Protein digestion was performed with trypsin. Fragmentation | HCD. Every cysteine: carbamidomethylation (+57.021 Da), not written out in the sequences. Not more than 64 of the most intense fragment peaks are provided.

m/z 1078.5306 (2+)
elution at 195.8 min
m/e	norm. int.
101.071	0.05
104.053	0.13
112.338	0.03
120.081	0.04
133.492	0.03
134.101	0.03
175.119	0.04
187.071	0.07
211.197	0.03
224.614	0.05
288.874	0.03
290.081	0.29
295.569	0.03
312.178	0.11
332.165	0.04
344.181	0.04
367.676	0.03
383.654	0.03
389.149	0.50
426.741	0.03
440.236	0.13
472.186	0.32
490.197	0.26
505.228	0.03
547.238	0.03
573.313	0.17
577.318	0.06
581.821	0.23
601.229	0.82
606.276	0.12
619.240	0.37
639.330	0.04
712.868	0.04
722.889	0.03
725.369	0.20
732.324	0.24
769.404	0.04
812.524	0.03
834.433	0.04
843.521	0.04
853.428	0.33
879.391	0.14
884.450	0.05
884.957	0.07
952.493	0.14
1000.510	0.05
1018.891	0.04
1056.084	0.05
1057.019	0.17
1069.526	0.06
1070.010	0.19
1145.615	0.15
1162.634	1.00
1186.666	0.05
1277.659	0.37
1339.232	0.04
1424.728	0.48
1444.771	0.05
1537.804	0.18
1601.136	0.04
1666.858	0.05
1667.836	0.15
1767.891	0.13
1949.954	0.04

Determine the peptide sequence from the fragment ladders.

The precursor at m/z 1078.5306, charge 2+, has a neutral mass of 2155.047 Da.

From the C-terminus, the y series, with water plus one proton (19.018) as its origin:
y1 175.119: +156.101 = R
y2 312.178: +137.059 = H
y3 440.236: +128.058 = Q
y 725.369: +285.133 = a gap (could be E + R, or V + W, in either order)
y 853.428: +128.059 = Q
y 952.493: +99.065 = V
y 1162.634: +210.141 = a gap (could be L/I + P, in either order)
y 1277.659: +115.025 = D
y 1424.728: +147.069 = F
y 1537.804: +113.076 = L/I
y 1666.858: +129.054 = E
y 1767.891: +101.033 = T
Beyond the last y ion, up to the whole peptide (MH+): 388.16 = unidentified residues

In the b series, reading runs from the N-terminus and begins at a proton (1.007):
b2 290.081: +289.074 = a gap (could be C(+57.02) + E, in either order)
b3 389.149: +99.068 = V
b4 490.197: +101.048 = T
b5 619.240: +129.043 = E
b6 732.324: +113.084 = L/I
b7 879.391: +147.067 = F

The steps fix {289.074}VTELFD{210.141}VQ{285.133}QHR, where a mass stands for residues that they leave open. L stands for leucine or isoleucine, which have the same mass.

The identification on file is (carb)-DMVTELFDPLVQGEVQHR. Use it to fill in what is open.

The gap of 289.074 is (carb)-DM, calculated 289.073.
The gap of 210.141 is PL, calculated 210.137.
The gap of 285.133 is GEV, calculated 285.132.
The whole peptide comes to 2155.037 Da, against 2155.047 measured.

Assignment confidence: very strong
Fragment ions: 101.071 = immonium Q; 104.053 = immonium M; 120.081 = immonium F; 175.119 = y1; 187.071 = int(GE); 290.081 = b2; 312.178 = y2; 332.165 = int(MVT); 344.181 = int(TEL); 389.149 = b3; 440.236 = y3; 472.186 = b4-H2O; 490.197 = b4; 505.228 = int(ELFD); 573.313 = y10-NH3 2+; 581.821 = y10 2+; 601.229 = b5-H2O; 619.240 = b5; 639.330 = y11 2+; 712.868 = y12 2+; 725.369 = y6; 732.324 = b6; 769.404 = y13 2+; 853.428 = y7; 879.391 = b7; 884.450 = y15 2+; 884.957 = y15 2+ 13C; 952.493 = y8; 1069.526 = p-H2O 2+; 1070.010 = p-NH3 2+; 1145.615 = y10-NH3; 1162.634 = y10; 1277.659 = y11; 1424.728 = y12; 1537.804 = y13; 1666.858 = y14; 1767.891 = y15